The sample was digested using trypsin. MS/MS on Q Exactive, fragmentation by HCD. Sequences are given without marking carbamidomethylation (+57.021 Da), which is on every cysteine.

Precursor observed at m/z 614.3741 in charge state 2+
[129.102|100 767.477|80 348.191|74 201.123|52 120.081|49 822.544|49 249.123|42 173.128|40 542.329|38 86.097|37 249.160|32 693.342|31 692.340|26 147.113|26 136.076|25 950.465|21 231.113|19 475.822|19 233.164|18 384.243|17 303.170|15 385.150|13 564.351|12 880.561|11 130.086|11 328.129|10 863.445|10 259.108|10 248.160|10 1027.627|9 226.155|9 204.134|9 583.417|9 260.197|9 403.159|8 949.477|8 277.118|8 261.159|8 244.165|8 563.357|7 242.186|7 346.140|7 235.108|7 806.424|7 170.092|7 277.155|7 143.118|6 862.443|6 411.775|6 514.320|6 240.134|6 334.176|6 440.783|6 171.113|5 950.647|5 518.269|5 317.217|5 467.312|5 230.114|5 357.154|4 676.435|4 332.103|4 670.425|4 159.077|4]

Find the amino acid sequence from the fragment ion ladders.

Neutral mass 1226.734 Da (precursor m/z 614.3741, 2+).

y series, read from the C-terminus, beginning at water plus a proton (19.018):
y1 147.113: +128.095 = K
y2 204.134: +57.021 = G
y3 317.217: +113.083 = L/I
y5 542.329: +225.112 = a gap, perhaps P + Q
y6 670.425: +128.096 = K
y7 767.477: +97.052 = P
y8 880.561: +113.084 = L/I
y9 1027.627: +147.066 = F
Remaining mass between the last y ion and MH+: 200.11 = a gap, perhaps L/I + S, or T + V

b ladder from the N-terminus, baseline proton = 1.007:
b2 201.123: +200.116 = a gap, perhaps L/I + S, or T + V
b3 348.191: +147.068 = F

These singly charged ions give only part of the sequence: {200.116}FLPK{225.112}LGK. I and L are not distinguished.

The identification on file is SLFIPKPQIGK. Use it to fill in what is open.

SL accounts for the 200.116 gap (calc. 200.116).
PQ accounts for the 225.112 gap (calc. 225.111).
Total: 1226.739 Da calculated, 1226.734 Da from the precursor.

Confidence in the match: 99%
Ions assigned: Imm-L/I = 86.097, Imm-F = 120.081, y1-H2O = 129.102, y1-NH3 = 130.086, internal IG-CO = 143.118, y1 = 147.113, internal IG = 171.113, a2 = 173.128, b2 = 201.123, y2 = 204.134, internal PK = 226.155, internal LF-CO = 233.164, internal LF = 261.159, y3 = 317.217, b3 = 348.191, y7^2 = 384.243, y8^2 = 440.783, y9^2 = 514.320, y5 = 542.329, internal PKPQI = 564.351, y6 = 670.425, y7 = 767.477, y8 = 880.561, y9 = 1027.627